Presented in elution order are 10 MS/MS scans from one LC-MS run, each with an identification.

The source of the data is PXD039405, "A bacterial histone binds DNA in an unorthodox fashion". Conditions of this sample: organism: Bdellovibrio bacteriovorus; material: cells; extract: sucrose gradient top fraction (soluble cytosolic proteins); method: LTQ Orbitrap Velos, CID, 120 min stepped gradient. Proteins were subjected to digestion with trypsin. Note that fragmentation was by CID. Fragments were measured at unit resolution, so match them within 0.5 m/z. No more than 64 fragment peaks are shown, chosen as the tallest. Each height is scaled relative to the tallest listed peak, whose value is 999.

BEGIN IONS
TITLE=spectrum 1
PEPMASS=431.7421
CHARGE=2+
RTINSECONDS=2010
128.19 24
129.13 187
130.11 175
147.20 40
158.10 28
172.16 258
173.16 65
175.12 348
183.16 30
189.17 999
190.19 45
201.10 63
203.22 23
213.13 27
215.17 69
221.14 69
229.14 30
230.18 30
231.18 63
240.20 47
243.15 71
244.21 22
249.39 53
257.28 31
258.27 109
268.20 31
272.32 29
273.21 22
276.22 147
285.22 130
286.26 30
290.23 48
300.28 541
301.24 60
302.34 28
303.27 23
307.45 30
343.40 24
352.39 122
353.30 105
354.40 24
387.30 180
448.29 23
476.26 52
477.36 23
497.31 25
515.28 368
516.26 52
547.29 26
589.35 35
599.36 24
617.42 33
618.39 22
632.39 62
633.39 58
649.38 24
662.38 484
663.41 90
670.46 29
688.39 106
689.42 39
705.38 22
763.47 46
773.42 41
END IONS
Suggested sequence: VTFKPDR
ID confidence: 0.99
Marked peaks: 662.38 = y5 | 515.28 = y4 | 175.12 = y1 | 387.30 = y3 | 258.27 = y4²⁺ | 688.39 = b6 | 663.41 = y5 M+1 | 201.10 = b2 | 516.26 = y4 M+1 | 476.26 = b4 | 290.23 = y2 | 763.47 = y6 | 689.42 = b6 M+1 | 183.16 = b2-H2O | 670.46 = b6-H2O | 158.10 = y1-NH3 | 497.31 = y4-H2O | 448.29 = a4

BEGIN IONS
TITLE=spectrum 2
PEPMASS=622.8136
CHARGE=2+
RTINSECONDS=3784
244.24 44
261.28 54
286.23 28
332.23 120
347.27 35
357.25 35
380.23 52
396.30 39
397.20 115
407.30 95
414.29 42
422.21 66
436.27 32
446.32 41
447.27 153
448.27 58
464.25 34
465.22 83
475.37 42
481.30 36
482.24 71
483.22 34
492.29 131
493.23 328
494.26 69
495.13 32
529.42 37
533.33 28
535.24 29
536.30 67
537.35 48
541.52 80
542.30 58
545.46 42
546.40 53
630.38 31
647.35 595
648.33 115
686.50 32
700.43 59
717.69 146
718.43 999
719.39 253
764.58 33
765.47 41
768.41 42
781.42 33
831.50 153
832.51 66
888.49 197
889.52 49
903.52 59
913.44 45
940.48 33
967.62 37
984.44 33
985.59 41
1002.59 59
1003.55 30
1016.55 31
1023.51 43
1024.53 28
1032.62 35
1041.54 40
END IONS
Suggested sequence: GANNGLASLDAGGK
ID confidence: 0.99
Marked peaks: 718.43 = y8 | 647.35 = y7 | 719.39 = y8 M+1 | 888.49 = y10 | 447.27 = y5 | 831.50 = y9 | 332.23 = y4 | 397.20 = b5-NH3 | 648.33 = y7 M+1 | 407.30 = y9-H2O²⁺ | 832.51 = y9 M+1 | 1002.59 = y11 | 700.43 = y8-H2O | 448.27 = y5 M+1 | 261.28 = y3 | 889.52 = y10 M+1 | 913.44 = b10 | 244.24 = y3-NH3 | 1023.51 = b12-H2O | 414.29 = b5 | 985.59 = y11-NH3 | 1041.54 = b12 | 396.30 = b5-H2O | 357.25 = b4 | 781.42 = b9-NH3 | 984.44 = b11 | 630.38 = y7-NH3 | 1003.55 = y11 M+1

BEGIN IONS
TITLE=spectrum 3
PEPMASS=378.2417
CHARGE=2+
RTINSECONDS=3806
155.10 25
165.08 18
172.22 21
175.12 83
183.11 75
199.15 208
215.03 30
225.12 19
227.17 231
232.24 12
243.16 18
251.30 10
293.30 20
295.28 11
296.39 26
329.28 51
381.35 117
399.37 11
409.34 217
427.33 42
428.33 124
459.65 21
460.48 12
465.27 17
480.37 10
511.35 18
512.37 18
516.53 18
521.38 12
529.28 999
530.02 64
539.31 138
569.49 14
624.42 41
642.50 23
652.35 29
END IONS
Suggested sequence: LLTVPGR
ID confidence: 0.99
Marked peaks: 529.28 = y5 | 227.17 = b2 | 409.34 = b4-H2O | 199.15 = a2 | 428.33 = y4 | 175.12 = y1 | 329.28 = y3 | 427.33 = b4 | 624.42 = y6-H2O | 642.50 = y6

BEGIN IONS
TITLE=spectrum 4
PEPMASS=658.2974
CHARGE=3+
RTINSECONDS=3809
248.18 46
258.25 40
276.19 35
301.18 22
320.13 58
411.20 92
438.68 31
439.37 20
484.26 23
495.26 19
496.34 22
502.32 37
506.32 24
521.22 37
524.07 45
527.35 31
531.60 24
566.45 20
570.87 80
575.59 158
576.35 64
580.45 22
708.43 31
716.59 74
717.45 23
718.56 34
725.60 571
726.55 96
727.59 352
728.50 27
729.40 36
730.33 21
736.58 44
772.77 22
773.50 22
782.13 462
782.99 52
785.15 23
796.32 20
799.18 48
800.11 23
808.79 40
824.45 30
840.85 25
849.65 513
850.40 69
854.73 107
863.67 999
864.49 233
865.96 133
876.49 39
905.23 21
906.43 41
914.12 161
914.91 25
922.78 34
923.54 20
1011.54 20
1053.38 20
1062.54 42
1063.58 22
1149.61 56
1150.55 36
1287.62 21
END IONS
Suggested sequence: SC[Carbamidomethyl]YLYHSGEFARPEEK
ID confidence: 0.99
Marked peaks: 863.67 = y14²⁺ | 725.60 = y12²⁺ | 849.65 = b14²⁺ | 782.13 = y13²⁺ | 727.59 = b12-H2O²⁺ | 914.12 = b15²⁺ | 575.59 = y10²⁺ | 854.73 = y14-H2O²⁺ | 411.20 = b3 | 1149.61 = y10 | 248.18 = b2 | 736.58 = b12²⁺ | 1062.54 = y9 | 258.25 = y2-H2O | 876.49 = y7 | 502.32 = y4 | 729.40 = y6 | 1150.55 = y10 M+1 | 276.19 = y2 | 824.45 = b6 | 506.32 = b4-H2O | 1063.58 = y9 M+1 | 730.33 = y6 M+1

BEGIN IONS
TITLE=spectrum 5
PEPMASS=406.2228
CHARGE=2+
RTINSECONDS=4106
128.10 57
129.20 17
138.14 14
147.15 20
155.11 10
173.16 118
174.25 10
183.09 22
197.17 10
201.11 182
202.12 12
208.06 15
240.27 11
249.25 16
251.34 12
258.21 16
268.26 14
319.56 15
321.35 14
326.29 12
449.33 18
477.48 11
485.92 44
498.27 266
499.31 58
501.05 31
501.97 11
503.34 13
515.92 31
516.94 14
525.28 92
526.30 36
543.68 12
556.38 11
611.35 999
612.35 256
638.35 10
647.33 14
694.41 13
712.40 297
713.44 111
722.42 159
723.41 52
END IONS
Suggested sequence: VTIYGMK
ID confidence: 0.99
Marked peaks: 611.35 = y5 | 712.40 = y6 | 498.27 = y4 | 612.35 = y5 M+1 | 201.11 = b2 | 173.16 = a2 | 713.44 = y6 M+1 | 499.31 = y4 M+1 | 183.09 = b2-H2O

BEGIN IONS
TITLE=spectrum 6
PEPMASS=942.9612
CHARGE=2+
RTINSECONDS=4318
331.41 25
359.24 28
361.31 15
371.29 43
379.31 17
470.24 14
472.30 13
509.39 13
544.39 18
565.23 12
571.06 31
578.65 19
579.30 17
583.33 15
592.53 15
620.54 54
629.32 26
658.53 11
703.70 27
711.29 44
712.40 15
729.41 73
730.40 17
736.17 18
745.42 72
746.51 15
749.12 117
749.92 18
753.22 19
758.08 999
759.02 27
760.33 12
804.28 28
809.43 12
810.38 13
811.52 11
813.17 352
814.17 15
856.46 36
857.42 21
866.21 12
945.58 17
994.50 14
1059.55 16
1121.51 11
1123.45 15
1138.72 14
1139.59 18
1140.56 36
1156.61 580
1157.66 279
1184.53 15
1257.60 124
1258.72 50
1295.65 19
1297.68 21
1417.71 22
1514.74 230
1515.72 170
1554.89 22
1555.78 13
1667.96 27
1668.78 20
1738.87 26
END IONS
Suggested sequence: LEQPC[Carbamidomethyl]TPDAQSNNVIAK
ID confidence: 0.99
Marked peaks: 758.08 = y14²⁺ | 1156.61 = y11 | 813.17 = y15-H2O²⁺ | 1157.66 = y11 M+1 | 1514.74 = y14 | 1515.72 = y14 M+1 | 1257.60 = y12 | 749.12 = y14-H2O²⁺ | 729.41 = b6 | 745.42 = y7 | 620.54 = y12-H2O²⁺ | 1258.72 = y12 M+1 | 711.29 = b6-H2O | 371.29 = b3 | 1140.56 = b10 | 856.46 = y8-NH3 | 1667.96 = b15 | 1738.87 = b16 | 629.32 = y12²⁺ | 331.41 = y3 | 1417.71 = y13 | 1554.89 = b14 | 857.42 = y8-NH3 M+1 | 1668.78 = b15 M+1 | 544.39 = y5 | 730.40 = b6 M+1 | 746.51 = y7 M+1 | 1555.78 = b14 M+1

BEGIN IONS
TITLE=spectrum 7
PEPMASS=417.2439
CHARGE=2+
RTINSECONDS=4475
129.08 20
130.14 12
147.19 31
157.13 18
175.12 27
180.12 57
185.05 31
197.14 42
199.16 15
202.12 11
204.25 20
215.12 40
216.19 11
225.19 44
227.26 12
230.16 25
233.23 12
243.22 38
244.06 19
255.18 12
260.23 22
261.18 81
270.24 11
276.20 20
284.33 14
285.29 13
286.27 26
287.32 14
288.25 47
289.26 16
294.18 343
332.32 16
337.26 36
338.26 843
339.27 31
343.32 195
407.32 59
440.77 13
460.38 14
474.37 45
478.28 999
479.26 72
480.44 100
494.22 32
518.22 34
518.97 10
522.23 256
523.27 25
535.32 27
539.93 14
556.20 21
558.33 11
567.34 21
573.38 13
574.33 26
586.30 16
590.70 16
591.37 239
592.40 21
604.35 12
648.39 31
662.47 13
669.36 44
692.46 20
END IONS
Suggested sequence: ELLALM[Oxidation]K
ID confidence: 0.99
Marked peaks: 478.28 = y4 | 338.26 = b3-H2O | 294.18 = y2 | 522.23 = b5-H2O | 591.37 = y5 | 479.26 = y4 M+1 | 407.32 = y3 | 669.36 = b6-H2O | 225.19 = b2-H2O | 215.12 = a2 | 243.22 = b2 | 147.19 = y1 | 574.33 = y5-NH3 | 523.27 = b5-H2O M+1 | 592.40 = y5 M+1 | 129.08 = y1-H2O

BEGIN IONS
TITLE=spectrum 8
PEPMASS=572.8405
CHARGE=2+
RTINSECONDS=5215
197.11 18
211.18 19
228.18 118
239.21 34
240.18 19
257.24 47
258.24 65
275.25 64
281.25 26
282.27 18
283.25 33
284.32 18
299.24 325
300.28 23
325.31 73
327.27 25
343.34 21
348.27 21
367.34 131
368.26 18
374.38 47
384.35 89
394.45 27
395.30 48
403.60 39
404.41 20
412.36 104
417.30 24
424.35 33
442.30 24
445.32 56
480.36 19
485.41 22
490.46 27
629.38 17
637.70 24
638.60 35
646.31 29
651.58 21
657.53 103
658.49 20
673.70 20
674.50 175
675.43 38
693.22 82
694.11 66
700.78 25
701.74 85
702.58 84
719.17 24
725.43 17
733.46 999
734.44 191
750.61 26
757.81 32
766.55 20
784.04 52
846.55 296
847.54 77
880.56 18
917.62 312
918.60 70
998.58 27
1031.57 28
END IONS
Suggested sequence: INALYVPVQK
ID confidence: 0.99
Marked peaks: 733.46 = y6 | 299.24 = b3 | 917.62 = y8 | 846.55 = y7 | 734.44 = y6 M+1 | 674.50 = b6 | 367.34 = y6²⁺ | 228.18 = b2 | 412.36 = b4 | 657.53 = b6-NH3 | 384.35 = a4 | 847.54 = y7 M+1 | 918.60 = y8 M+1 | 258.24 = y2-NH3 | 275.25 = y2 | 395.30 = b4-NH3 | 257.24 = y2-H2O | 374.38 = y3 | 675.43 = b6 M+1 | 1031.57 = y9 | 394.45 = b4-H2O | 998.58 = b9 | 281.25 = b3-H2O | 658.49 = b6-NH3 M+1 | 211.18 = b2-NH3

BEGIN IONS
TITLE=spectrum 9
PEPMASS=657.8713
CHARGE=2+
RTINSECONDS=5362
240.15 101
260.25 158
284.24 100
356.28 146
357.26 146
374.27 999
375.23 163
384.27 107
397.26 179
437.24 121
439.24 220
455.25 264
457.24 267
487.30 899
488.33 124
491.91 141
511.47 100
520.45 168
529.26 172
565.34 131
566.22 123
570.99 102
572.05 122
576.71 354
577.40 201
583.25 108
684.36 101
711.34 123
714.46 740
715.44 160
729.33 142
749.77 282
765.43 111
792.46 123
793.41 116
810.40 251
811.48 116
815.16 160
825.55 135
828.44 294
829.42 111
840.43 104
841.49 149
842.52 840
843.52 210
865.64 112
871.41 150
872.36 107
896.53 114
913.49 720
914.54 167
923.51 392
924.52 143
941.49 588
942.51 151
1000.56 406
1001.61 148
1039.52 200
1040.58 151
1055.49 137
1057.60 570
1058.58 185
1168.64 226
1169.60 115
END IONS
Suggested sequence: GSLGSAQQVINLK
ID confidence: 0.99
Marked peaks: 374.27 = y3 | 487.30 = y4 | 842.52 = y7 | 714.46 = y6 | 913.49 = y8 | 941.49 = b10 | 1057.60 = y10 | 1000.56 = y9 | 923.51 = b10-H2O | 828.44 = b9 | 457.24 = y8²⁺ | 455.25 = b6-H2O | 810.40 = b9-H2O | 1168.64 = b12 | 843.52 = y7 M+1 | 1058.58 = y10 M+1 | 529.26 = y10²⁺ | 914.54 = y8 M+1 | 375.23 = y3 M+1 | 715.44 = y6 M+1 | 260.25 = y2 | 942.51 = b10 M+1 | 1001.61 = y9 M+1 | 356.28 = y3-H2O | 729.33 = b8 | 1055.49 = b11 | 488.33 = y4 M+1 | 711.34 = b8-H2O | 811.48 = b9-H2O M+1 | 1169.60 = b12 M+1 | 896.53 = y8-NH3 | 829.42 = b9 M+1 | 583.25 = b7-H2O | 384.27 = b5-H2O | 240.15 = b3-H2O

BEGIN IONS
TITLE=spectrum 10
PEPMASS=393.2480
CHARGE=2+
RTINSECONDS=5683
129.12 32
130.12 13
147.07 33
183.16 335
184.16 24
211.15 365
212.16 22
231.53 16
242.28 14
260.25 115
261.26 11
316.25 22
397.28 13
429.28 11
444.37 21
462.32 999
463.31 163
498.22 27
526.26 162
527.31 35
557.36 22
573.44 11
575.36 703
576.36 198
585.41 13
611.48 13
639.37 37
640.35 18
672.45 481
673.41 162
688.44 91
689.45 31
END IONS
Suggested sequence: LPLPAFK
ID confidence: 0.90
Marked peaks: 462.32 = y4 | 575.36 = y5 | 672.45 = y6 | 211.15 = b2 | 183.16 = a2 | 576.36 = y5 M+1 | 463.31 = y4 M+1 | 673.41 = y6 M+1 | 639.37 = b6 | 147.07 = y1 | 129.12 = y1-H2O | 557.36 = y5-H2O | 640.35 = b6 M+1